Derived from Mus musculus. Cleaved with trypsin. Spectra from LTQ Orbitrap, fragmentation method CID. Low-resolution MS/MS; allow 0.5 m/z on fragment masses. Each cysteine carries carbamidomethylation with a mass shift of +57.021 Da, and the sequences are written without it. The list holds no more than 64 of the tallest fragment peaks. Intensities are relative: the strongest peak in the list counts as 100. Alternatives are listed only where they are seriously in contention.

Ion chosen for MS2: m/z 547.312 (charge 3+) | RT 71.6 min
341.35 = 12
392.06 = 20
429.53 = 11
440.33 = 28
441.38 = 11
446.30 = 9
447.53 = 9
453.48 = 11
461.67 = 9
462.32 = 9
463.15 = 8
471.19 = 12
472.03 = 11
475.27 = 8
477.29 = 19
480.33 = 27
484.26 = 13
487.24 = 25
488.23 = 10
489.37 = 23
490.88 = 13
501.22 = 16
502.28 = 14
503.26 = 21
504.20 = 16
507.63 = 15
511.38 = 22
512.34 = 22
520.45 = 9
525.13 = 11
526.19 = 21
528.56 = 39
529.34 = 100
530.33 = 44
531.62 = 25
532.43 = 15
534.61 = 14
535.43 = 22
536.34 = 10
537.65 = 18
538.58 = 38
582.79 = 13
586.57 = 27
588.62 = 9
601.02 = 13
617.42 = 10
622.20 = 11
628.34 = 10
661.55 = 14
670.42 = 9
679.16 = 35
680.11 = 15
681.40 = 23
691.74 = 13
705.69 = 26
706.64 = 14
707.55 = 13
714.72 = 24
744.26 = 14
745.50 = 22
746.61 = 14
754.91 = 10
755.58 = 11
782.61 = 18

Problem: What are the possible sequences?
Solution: VLQLYQITQINHGL
Conf.: 0.98

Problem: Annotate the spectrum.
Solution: [(440.33, "y4"), (714.72, "y12^2+"), (681.40, "y6"), (745.50, "b6"), (392.06, "y7^2+"), (782.61, "y7"), (746.61, "b6 13C"), (601.02, "b10^2+"), (341.35, "b3 or y6^2+"), (441.38, "y4 13C"), (617.42, "b5")]